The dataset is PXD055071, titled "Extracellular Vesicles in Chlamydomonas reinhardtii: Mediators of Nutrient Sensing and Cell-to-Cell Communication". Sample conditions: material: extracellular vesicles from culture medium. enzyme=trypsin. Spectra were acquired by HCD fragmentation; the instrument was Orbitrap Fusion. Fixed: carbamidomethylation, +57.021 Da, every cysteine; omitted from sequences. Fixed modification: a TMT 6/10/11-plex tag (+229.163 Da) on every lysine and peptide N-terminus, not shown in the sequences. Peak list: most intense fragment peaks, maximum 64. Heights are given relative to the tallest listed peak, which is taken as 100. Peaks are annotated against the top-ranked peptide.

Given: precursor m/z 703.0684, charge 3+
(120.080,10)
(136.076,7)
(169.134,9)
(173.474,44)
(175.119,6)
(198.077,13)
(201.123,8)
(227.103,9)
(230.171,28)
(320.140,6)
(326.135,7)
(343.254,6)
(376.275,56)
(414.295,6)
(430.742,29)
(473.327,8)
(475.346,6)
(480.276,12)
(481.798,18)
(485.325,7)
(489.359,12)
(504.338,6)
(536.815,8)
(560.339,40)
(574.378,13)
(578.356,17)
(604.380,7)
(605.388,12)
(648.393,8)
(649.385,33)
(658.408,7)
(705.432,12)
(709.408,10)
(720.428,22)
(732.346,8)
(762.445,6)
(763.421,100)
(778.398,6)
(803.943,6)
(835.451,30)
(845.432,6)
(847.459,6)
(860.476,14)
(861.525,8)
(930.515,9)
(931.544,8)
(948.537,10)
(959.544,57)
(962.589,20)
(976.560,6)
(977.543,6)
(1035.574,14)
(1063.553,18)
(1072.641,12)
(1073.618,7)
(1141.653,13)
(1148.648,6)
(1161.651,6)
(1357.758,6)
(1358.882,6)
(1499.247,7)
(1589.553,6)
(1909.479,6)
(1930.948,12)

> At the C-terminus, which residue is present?
Lysine, i.e. K.

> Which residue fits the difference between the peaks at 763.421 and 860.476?
Delta = 97.055; match: proline (P) (residue mass 97.053).

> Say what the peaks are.
376.275 (y1) | 578.356 (y2) | 649.385 (y3) | 720.428 (y4) | 835.451 (y5) | 948.537 (y6) | 1035.574 (y7) | 1148.648 (y8) | 485.325 (b3) | 648.393 (b4) | 763.421 (b5) | 860.476 (b6) | 959.544 (b7) | 1072.641 (b8) | 560.339 (y2-H2O) | 930.515 (y6-H2O) | 1141.653 (b9-H2O) | 931.544 (a7) | 201.123 (int. LS) | 136.076 (Imm-Y) | 230.171 (whole tag)

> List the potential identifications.
VVGYDPVLSLDAAW[+15.9949]K, 90%